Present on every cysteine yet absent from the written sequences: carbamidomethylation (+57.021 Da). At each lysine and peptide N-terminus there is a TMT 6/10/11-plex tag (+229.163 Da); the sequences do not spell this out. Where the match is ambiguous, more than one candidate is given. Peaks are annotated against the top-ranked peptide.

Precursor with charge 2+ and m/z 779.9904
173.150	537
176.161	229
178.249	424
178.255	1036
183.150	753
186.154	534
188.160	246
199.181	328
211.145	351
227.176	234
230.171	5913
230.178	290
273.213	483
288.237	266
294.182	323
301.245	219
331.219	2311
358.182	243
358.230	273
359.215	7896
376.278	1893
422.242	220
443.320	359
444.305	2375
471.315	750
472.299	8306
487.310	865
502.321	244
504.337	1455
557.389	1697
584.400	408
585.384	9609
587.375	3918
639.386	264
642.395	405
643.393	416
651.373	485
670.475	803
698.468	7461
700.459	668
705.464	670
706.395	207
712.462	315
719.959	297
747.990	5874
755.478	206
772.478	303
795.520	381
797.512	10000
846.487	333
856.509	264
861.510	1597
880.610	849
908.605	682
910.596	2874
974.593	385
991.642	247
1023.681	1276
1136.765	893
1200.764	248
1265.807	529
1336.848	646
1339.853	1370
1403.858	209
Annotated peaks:
- 376.278: y1 +K
- 504.337: y2 +Q
- 651.373: y3 +M(ox)
- 861.510: y5 +PI
- 974.593: y6 +L
- 1200.764: y8 +II
- 359.215: b1 +E
- 472.299: b2 +I
- 585.384: b3 +I
- 698.468: b4 +L
- 795.520: b5 +P
- 908.605: b6 +I
- 487.310: y2-NH3
- 587.375: y3-CH4SO
- 700.459: y4-CH4SO
- 797.512: y5-CH4SO
- 910.596: y6-CH4SO
- 1023.681: y7-CH4SO
- 1136.765: y8-CH4SO
- 991.642: b7-CH4SO
- 331.219: a1
- 444.305: a2
- 557.389: a3
- 670.475: a4
- 880.610: a6
- 747.990: parent-CH4SO++
- 183.150: int(LP-CO)
- 199.181: int(II-CO)
- 211.145: int(LP)
- 227.176: int(II)
- 358.182: int(PIM(ox))
- 230.171: intact tag
Best hit: EIILPIM(ox)QK (confidence 99%)
Modifications: oxidation on M7
Error: +5.9 ppm
Matched intensity: 86%
Bond coverage: 8 of 8
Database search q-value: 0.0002
Neutral mass: 1557.966 Da
Residues the ladder does not order: none

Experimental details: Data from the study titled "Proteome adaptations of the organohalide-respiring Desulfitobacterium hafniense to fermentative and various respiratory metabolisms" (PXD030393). Source species: Desulfitobacterium hafniense DCB-2. The sample: strain: DCB-2; material: cells; extract: OFF-Gel peptide fraction; fraction: 07. Proteins were digested with trypsin. Which instrument and fragmentation? Orbitrap Fusion Lumos and HCD.